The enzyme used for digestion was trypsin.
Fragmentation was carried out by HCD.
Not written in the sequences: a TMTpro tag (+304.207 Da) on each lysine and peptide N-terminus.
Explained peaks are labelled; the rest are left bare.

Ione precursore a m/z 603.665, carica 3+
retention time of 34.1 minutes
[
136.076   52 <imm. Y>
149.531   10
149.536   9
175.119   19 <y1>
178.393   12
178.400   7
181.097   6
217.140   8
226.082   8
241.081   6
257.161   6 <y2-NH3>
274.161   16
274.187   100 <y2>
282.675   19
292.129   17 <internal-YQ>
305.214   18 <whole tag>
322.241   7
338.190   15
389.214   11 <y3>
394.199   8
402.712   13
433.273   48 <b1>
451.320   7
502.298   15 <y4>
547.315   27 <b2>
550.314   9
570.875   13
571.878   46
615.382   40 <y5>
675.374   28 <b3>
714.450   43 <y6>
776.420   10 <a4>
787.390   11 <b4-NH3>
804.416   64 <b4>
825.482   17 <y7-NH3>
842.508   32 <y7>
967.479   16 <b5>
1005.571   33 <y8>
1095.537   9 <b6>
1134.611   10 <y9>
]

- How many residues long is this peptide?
  The peptide has 12 residues.

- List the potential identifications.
  QNQEYQVLLDVR
How sure: secure, 99%